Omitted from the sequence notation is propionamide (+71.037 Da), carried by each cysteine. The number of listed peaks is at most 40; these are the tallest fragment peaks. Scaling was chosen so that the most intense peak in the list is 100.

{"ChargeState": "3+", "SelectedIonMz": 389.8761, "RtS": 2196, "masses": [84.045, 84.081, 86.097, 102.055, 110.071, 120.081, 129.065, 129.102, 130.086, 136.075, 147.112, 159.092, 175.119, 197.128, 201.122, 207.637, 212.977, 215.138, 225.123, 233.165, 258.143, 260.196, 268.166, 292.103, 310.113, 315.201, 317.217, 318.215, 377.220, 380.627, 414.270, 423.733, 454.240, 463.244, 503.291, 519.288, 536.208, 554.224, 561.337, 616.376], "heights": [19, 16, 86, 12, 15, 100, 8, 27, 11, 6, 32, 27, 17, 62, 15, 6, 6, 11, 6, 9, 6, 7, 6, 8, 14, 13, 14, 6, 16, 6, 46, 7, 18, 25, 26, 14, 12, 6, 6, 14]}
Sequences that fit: {"ELGDHITNLR": "confident, 99%"}
Modifications: none
Calculated monoisotopic mass: 1166.6044 Da
Error: +1.8 ppm
Matched intensity: 36%
Cleavages seen: 5 of 9
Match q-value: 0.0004
Precursor neutral mass: 1166.606 Da
Identified fragments:
mz,ion
175.119,y1
503.291,y4
616.376,y5
377.220,y6++
463.244,y8++
454.240,y8-H2O++
225.123,b2-H2O
102.055,a1
215.138,a2
310.113,internal GDH
84.045,imm(E-H2O)
86.097,imm(L/I)
110.071,imm(H)

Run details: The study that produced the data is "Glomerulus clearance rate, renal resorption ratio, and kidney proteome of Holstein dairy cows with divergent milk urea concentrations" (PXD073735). The sample originates from Bos taurus. Experimental condition: strain: German Holstein; material: kidney cortex and medulla; medium: total mixed ration, 15% crude protein. Proteolysis: trypsin. Spectrometer: Q Exactive HF.